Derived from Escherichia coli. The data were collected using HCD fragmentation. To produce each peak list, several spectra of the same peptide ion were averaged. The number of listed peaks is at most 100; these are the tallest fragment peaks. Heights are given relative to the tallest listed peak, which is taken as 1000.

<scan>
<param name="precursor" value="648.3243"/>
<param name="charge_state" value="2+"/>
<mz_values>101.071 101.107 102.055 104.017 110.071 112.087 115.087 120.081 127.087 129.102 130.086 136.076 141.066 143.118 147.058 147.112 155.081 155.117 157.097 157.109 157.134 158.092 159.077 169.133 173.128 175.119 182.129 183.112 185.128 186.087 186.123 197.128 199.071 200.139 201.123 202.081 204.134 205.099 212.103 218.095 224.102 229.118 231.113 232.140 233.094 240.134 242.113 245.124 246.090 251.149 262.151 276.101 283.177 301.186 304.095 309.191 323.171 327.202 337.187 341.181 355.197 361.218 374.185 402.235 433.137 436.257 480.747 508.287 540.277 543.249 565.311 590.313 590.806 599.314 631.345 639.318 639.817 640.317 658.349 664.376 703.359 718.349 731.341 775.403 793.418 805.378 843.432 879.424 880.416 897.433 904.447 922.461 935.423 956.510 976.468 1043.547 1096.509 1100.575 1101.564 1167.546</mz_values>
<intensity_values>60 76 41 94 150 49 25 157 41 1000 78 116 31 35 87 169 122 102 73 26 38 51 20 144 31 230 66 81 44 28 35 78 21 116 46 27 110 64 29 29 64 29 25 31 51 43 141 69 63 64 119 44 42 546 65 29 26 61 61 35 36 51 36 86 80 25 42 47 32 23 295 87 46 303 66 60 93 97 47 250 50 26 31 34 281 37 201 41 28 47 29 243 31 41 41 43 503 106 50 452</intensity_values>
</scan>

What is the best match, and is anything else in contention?
KAC(pam)EEVGFVSR, probability 0.99

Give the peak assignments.
mz,ion
101.107,a1
102.055,imm E
112.087,imm R-NH3
120.081,imm F
157.109,y1-H2O
158.092,y1-NH3
175.119,y1
182.129,b2-H2O
183.112,b2-NH3
200.139,b2
245.124,y2-NH3
262.151,y2
361.218,y3
374.185,b3
433.137,internal C(pam)EE
508.287,y4
565.311,y5
639.318,precursor-H2O++
639.817,precursor-H2O++ isotope
640.317,precursor-H2O++ 2nd isotope
664.376,y6
731.341,b6
775.403,y7-H2O
793.418,y7
904.447,y8-H2O
922.461,y8
935.423,b8
1096.509,y9
1167.546,y10

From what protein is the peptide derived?
Bifunctional protein FolD (folD, P24186), residues 56 to 66.